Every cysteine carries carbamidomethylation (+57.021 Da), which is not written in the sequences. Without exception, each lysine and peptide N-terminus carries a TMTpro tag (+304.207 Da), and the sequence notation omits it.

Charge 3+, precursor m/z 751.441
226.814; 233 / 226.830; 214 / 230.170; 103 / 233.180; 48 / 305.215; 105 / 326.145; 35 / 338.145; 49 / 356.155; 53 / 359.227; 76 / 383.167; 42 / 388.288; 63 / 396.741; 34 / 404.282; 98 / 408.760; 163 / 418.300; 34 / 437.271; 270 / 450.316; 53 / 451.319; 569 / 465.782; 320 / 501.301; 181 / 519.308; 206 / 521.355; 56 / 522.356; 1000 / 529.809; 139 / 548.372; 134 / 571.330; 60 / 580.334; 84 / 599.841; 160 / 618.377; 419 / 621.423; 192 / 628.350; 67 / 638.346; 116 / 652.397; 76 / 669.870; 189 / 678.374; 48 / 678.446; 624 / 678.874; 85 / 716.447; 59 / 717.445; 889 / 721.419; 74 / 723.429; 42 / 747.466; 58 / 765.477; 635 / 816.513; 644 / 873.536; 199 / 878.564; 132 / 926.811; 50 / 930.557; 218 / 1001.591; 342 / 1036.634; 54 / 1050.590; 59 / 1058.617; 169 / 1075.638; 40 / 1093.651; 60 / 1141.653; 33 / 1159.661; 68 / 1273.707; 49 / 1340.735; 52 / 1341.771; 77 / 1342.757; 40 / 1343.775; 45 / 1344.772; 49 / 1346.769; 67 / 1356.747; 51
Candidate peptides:
  VDVVVGGAGTGGTLSGVAK 99%
Formula: C86[13C]14H172N22[15N]4O31
Theoretical neutral mass: 2251.3033 Da
Intensity explained: 66%
Bonds covered: 18 of 18
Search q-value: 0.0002
Organism: Bdellovibrio bacteriovorus
Order not fixed by the main ion series: none
Ions assigned: 305.215 = intact tag, 404.282 = b1, 451.319 = y1, 501.301 = b2-H2O, 519.308 = b2, 522.356 = y2, 618.377 = b3, 621.423 = y3, 678.446 = y4, 717.445 = b4, 747.466 = y5-H2O, 765.477 = y5, 816.513 = b5, 873.536 = b6, 878.564 = y6, 930.557 = b7, 1001.591 = b8, 1036.634 = y8, 1058.617 = b9, 1075.638 = y9-H2O, 1093.651 = y9, 1141.653 = b10-H2O, 1159.661 = b10, 1273.707 = b12, 1356.747 = b13-H2O

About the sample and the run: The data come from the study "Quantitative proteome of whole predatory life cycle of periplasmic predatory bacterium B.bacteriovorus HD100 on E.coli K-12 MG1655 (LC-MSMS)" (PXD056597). The origin of the sample is Bdellovibrio bacteriovorus HD100. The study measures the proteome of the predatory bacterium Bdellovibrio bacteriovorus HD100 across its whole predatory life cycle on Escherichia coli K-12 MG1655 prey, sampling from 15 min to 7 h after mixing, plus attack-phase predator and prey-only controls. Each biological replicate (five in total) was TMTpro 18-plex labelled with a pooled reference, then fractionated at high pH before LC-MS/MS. The sample was digested using trypsin. Mass spectrometer: Orbitrap Fusion Lumos.